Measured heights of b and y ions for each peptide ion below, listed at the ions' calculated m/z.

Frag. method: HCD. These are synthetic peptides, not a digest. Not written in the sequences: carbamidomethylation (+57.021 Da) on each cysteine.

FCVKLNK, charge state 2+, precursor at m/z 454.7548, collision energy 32
<peaks>
147.113(280) y1
261.156(460) y2
308.106(719) b2
374.240(539) y3
381.221(689) y6^2+
407.175(120) b3
502.335(460) y4
601.403(999) y5
648.354(170) b5
761.434(779) y6
</peaks>

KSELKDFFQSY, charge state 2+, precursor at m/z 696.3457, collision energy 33
<peaks>
182.081(850) y1
216.134(161) b2
269.113(999) y2
345.177(138) b3
397.172(138) y3
424.729(69) b7^2+
458.261(333) b4
498.263(126) b8^2+
544.240(34) y4
562.293(218) b9^2+
586.356(299) b5
588.782(34) y9^2+
605.809(207) b10^2+
691.309(23) y5
701.383(195) b6
848.451(276) b7
934.430(184) y7
995.520(585) b8
1047.515(149) y8
1123.578(448) b9
1176.557(115) y9
1210.610(57) b10
1263.589(299) y10
</peaks>

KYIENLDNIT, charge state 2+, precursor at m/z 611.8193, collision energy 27
<peaks>
120.066(160) y1
233.150(50) y2
292.166(30) b2
381.213(10) b6^2+
405.250(100) b3
438.727(40) b7^2+
495.748(80) b8^2+
534.292(60) b4
552.290(110) b9^2+
648.335(80) b5
761.419(120) b6
876.446(200) b7
990.489(999) b8
1103.573(170) b9
</peaks>

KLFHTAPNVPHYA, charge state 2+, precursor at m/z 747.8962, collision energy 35
<peaks>
242.186(40) b2
253.118(130) y2
389.255(90) b3
390.177(440) y3
398.229(80) b7^2+
455.251(260) b8^2+
487.230(999) y4
504.785(210) b9^2+
526.314(250) b4
553.311(90) b10^2+
553.773(60) y10^2+
586.298(70) y5
621.841(100) b11^2+
627.361(80) b5
698.398(280) b6
700.341(30) y6
703.372(30) b12^2+
795.451(50) b7
797.394(230) y7
868.431(120) y8
909.494(280) b8
969.479(110) y9
1008.562(529) b9
1105.615(30) b10
1106.538(80) y10
1242.674(20) b11
1253.606(30) y11
</peaks>

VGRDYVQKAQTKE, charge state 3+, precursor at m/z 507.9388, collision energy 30
<peaks>
148.060(636) y1
276.155(182) y2
352.701(182) y6^2+
377.203(182) y3
409.711(182) b7^2+
428.225(272) b4
473.759(91) b8^2+
505.262(182) y4
509.277(363) b9^2+
547.796(91) y9^2+
573.307(272) b10^2+
576.299(726) y5
591.289(636) b5
623.831(363) b11^2+
687.878(636) b12^2+
690.357(999) b6
704.394(545) y6
711.870(91) y12^2+
818.416(818) b7
832.452(182) y7
946.510(91) b8
</peaks>

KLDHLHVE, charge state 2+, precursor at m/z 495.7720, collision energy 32
<peaks>
148.060(240) y1
242.186(60) b2
247.129(440) y2
317.669(50) y5^2+
357.213(130) b3
372.711(999) b6^2+
384.188(609) y3
422.245(380) b7^2+
494.272(140) b4
497.272(160) y4
607.356(280) b5
634.331(200) y5
744.415(529) b6
749.358(410) y6
862.442(310) y7
</peaks>

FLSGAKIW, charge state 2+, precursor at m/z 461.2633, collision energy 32
<peaks>
205.097(200) y1
261.160(475) b2
318.181(200) y2
348.192(150) b3
446.276(275) y3
517.313(100) y4
574.335(175) y5
661.367(999) y6
717.429(50) b7
774.451(100) y7
</peaks>

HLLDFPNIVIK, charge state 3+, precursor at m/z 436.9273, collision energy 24
<peaks>
147.113(170) y1
251.150(130) b2
260.197(130) y2
342.226(739) y6^2+
359.265(160) y3
364.234(50) b3
415.760(40) y7^2+
472.349(160) y4
475.758(40) b8^2+
479.261(999) b4
586.392(320) y5
626.330(839) b5
683.445(669) y6
837.425(140) b7
</peaks>

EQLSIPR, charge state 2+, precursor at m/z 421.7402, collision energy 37
<peaks>
175.119(360) y1
258.108(90) b2
272.172(839) y2
385.256(210) y3
472.288(999) y4
585.372(729) y5
</peaks>

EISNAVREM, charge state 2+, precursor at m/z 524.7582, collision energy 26
<peaks>
150.058(639) y1
243.134(180) b2
279.101(120) y2
330.166(30) b3
403.695(80) y7^2+
435.202(450) y3
460.237(30) y8^2+
534.270(500) y4
605.308(350) y5
719.350(180) y6
806.383(999) y7
</peaks>

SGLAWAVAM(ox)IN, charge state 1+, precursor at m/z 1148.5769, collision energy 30
<peaks>
246.145(140) y2
258.145(130) b3
329.182(250) b4
393.180(180) y3
464.217(210) y4
515.261(260) b5
563.286(170) y5
586.298(999) b6
634.323(110) y6
685.367(569) b7
756.404(529) b8
903.439(290) b9
</peaks>

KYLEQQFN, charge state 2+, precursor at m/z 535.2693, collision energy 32
<peaks>
133.061(999) y1
280.129(300) y2
292.166(70) b2
331.679(70) b5^2+
405.250(220) b3
469.243(60) b7^2+
534.292(180) b4
662.351(230) b5
790.409(420) b6
937.478(130) b7
</peaks>

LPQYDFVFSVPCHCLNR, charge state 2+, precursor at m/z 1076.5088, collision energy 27
<peaks>
175.119(40) y1
211.144(20) b2
289.162(20) y2
339.203(60) b3
402.246(20) y3
502.266(60) b4
562.277(50) y4
617.293(130) b5
699.336(50) y5
764.361(60) b6
768.366(20) y12^2+
859.366(20) y6
863.430(160) b7
907.411(70) y14^2+
932.431(20) b15^2+
956.419(999) y7
971.440(20) y15^2+
1010.498(60) b8
1019.967(210) y16^2+
1055.487(150) y8
1142.519(260) y9
1196.599(60) b10
1289.588(360) y10
1388.656(120) y11
1535.725(90) y12
1650.752(60) y13
1813.815(40) y14
</peaks>